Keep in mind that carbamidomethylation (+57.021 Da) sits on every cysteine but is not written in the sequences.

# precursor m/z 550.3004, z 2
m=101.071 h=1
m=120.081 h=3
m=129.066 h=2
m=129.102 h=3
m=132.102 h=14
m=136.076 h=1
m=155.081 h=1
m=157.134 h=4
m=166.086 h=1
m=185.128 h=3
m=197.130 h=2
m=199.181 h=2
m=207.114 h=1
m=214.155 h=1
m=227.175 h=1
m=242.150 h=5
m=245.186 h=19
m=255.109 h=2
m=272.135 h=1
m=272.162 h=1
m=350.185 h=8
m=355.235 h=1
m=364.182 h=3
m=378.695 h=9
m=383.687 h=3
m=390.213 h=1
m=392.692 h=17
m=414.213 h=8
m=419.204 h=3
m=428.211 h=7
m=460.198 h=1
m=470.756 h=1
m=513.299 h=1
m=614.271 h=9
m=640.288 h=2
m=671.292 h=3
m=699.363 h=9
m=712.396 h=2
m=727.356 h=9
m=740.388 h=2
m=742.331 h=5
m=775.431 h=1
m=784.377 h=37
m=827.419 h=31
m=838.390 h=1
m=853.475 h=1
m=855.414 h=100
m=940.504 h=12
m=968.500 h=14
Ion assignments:
y1 132.102
y2 245.186
b2 272.135
b4 460.198
b6 614.271
b7 727.356
b7(2+) 364.182
b8 784.377
b8(2+) 392.692
b9 855.414
b9(2+) 428.211
b10 968.500
y2-H2O 227.175
y4-H2O 355.235
b2-NH3 255.109
b8-H2O(2+) 383.687
b9-NH3 838.390
b9-H2O(2+) 419.204
a7 699.363
a9 827.419
a10 940.504
int(GA-CO) 101.071
int(GA) 129.066
int(GP) 155.081
int(AI-CO) 157.134
int(AI) 185.128
int(IGA) 242.150
Plausible peptides: {"DRMGPGIGAIL": "99%"}
PTMs: none
Formula: C47H82N14O14S
Explained intensity: 84%
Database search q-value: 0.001
Residues the ladder does not order: D1-R2, M3-G4, P5-G6

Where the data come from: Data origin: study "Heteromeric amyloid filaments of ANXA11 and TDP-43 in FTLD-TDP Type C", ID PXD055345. Species of origin: Homo sapiens. Sample conditions: material: prefrontal cortex, sarkosyl-insoluble filament extract; clinical group: FTLD-TDP type C; extract: sarkosyl-insoluble, chymotrypsin digest; fraction: 3. The peptides result from digestion with chymotrypsin. Peptides were fragmented with HCD and the spectra were recorded on Q Exactive Plus.